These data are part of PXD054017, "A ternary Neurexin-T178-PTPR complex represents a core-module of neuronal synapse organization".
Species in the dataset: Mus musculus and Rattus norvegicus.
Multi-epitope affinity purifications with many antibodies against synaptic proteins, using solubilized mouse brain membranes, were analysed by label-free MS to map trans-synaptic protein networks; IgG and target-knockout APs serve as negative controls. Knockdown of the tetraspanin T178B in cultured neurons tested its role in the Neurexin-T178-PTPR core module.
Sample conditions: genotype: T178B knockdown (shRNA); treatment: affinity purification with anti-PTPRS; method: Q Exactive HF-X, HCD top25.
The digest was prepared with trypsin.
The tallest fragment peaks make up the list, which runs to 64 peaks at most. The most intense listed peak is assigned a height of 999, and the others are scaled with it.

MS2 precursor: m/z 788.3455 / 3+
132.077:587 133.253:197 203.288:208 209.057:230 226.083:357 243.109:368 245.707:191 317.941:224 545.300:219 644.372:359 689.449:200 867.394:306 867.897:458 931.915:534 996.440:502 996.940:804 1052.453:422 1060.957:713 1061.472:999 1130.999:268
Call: NQEEEC[Carbamidomethyl]PPRDDFSDVEQLR [0.90]
PTMs: carbamidomethylation on C6
Formula: C96H147N29O39S
Precursor error: +0.6 ppm
Intensity explained: 62%
Bond coverage: 6 of 18
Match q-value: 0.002
Residues whose order the peaks leave open: N1-Q2, C6-D14, E16-R19
Identified fragments:
m/z 996.940: y16++ isotope
m/z 1060.957: y17++
m/z 931.915: y15++
m/z 996.440: y16++
m/z 867.897: y14++ isotope
m/z 1052.453: y17-NH3++
m/z 243.109: b2
m/z 644.372: y5
m/z 226.083: b2-NH3
m/z 867.394: y14++
m/z 545.300: y4